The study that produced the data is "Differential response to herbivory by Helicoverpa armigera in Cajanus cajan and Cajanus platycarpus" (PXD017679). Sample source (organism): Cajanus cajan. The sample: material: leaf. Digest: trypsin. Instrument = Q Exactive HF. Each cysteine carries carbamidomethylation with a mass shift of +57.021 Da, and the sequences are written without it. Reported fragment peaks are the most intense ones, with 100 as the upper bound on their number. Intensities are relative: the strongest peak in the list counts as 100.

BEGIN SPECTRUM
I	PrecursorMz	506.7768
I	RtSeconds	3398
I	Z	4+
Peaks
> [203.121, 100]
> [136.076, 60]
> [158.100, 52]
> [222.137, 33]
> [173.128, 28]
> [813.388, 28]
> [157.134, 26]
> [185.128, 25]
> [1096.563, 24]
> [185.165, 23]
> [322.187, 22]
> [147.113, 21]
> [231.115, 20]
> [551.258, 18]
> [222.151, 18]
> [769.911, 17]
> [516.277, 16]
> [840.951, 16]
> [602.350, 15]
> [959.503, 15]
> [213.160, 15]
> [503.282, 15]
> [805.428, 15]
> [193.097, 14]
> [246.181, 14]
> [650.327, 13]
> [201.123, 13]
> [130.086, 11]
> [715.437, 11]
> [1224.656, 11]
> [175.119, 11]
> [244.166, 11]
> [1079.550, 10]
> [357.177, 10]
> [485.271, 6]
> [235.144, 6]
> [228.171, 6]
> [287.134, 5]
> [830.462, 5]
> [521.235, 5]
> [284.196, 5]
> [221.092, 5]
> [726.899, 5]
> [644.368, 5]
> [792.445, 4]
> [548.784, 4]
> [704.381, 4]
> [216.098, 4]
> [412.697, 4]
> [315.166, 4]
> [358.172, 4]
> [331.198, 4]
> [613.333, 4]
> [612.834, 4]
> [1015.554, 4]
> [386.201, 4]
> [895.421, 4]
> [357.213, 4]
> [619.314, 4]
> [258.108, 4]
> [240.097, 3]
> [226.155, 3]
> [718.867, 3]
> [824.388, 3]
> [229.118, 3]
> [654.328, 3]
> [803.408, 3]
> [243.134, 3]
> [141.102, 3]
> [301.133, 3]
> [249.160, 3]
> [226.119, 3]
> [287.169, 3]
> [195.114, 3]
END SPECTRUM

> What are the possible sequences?
MVIAASGAVKHEDIVEQVK (99%)

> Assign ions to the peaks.
y1 = 147.113; y2 = 246.181; y4 = 503.282; y5 = 602.350; y6 = 715.437; y7 = 830.462; y8 = 959.503; y9 = 1096.563; y9²⁺ = 548.784; y10 = 1224.656; y10²⁺ = 612.834; y14²⁺ = 769.911; y15²⁺ = 805.428; y16²⁺ = 840.951; b2 = 231.115; y1-NH3 = 130.086; y2-H2O = 228.171; y3-NH3 = 357.213; y4-H2O = 485.271; a2 = 203.121; internal ASG = 216.098; internal VIA = 284.196; internal AASG = 287.134; internal SGAV = 315.166; internal VEQ = 357.177; y10²⁺+i = 613.333

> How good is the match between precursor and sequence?
The theoretical value, m/z 506.7766, yields a relative error of +0.4 ppm.